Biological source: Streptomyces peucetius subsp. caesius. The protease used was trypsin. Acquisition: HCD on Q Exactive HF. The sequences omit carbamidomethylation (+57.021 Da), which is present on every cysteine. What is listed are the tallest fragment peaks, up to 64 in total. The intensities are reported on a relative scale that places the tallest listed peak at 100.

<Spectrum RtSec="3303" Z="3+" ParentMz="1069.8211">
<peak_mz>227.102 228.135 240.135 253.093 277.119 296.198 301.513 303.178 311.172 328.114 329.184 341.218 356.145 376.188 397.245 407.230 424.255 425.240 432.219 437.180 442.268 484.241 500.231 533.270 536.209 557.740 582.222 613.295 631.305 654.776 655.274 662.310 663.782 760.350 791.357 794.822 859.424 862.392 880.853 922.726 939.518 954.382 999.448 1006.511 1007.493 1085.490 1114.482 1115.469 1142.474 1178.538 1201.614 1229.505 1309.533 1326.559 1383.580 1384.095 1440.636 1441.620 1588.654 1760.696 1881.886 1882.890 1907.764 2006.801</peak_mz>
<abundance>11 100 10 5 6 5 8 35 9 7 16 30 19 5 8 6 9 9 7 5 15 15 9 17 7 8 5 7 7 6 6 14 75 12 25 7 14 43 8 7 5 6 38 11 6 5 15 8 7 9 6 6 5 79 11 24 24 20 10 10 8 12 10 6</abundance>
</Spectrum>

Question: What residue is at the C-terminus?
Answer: Arginine (R).

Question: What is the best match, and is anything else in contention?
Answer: INLTPEEKFEVFGDFDPDDHAEETEQR
Certainty: confident

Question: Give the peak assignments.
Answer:
m/z 303.178: y2
m/z 432.219: y3
m/z 533.270: y4
m/z 662.310: y5
m/z 791.357: y6
m/z 862.392: y7
m/z 999.448: y8
m/z 500.231: y8++
m/z 1114.482: y9
m/z 557.740: y9++
m/z 1229.505: y10
m/z 1326.559: y11
m/z 663.782: y11++
m/z 1588.654: y13
m/z 794.822: y13++
m/z 1760.696: y15
m/z 880.853: y15++
m/z 1907.764: y16
m/z 954.382: y16++
m/z 1383.580: y23++
m/z 228.135: b2
m/z 341.218: b3
m/z 442.268: b4
m/z 1201.614: b10
m/z 1881.886: b16
m/z 1309.533: y11-NH3
m/z 654.776: y11-H2O++
m/z 655.274: y11-NH3++
m/z 424.255: b4-H2O
m/z 425.240: b4-NH3
m/z 227.102: int. PE
m/z 253.093: int. DH
m/z 277.119: int. FE
m/z 311.172: int. NLT-H2O
m/z 328.114: int. DPD
m/z 329.184: int. NLT
m/z 356.145: int. PEE
m/z 376.188: int. FEV
m/z 484.241: int. PEEK
m/z 536.209: int. PDDHA
m/z 631.305: int. PEEKF
m/z 760.350: int. PEEKFE
m/z 1882.890: b16 M+1

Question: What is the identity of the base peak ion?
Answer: At m/z 228.135 the ion is b2, which denotes the first 2 residues (IN), charge 1+.

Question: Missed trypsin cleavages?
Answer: Yes, 1: after K8.